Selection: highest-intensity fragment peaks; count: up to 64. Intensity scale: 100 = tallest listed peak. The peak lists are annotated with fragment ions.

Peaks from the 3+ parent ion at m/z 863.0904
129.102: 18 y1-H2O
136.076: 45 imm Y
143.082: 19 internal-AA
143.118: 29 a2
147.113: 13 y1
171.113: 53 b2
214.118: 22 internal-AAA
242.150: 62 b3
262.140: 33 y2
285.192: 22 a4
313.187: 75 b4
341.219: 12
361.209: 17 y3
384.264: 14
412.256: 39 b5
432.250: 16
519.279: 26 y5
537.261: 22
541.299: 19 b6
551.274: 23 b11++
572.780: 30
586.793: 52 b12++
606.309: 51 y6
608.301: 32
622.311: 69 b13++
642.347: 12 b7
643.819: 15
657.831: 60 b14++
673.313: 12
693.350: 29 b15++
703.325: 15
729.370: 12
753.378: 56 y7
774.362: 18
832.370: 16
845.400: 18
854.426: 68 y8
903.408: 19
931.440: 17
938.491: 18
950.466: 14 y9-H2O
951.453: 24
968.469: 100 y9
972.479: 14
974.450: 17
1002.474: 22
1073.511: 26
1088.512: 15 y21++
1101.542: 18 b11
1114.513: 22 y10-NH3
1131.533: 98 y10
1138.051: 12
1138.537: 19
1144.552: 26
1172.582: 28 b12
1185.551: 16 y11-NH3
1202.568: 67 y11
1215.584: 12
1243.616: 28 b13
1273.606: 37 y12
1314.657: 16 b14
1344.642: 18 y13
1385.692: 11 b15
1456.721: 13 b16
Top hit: VAAAVETSDKEAAAAAYNTFSSAVDK
ID confidence: 99%
Modified residues: none
Error: +1.7 ppm
Bond coverage: 20 of 25
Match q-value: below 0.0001
Protein: Small ribosomal subunit protein bS20 (rpsT, B2UM23)
Protein positions: 35-60
Taxon: Akkermansia muciniphila
Order taken from the database: V1-A2, S8-E11, S22-A23

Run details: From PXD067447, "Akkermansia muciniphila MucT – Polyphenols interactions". Sample: Akkermansia muciniphila ATCC BAA-835. Recorded for this sample: strain: MucT (ATCC BAA-835); material: cells; medium: basal medium; treatment: vehicle control; time: 12 h. The peptides come from proteins digested with trypsin. Run on Orbitrap Exploris 480, fragmented with HCD.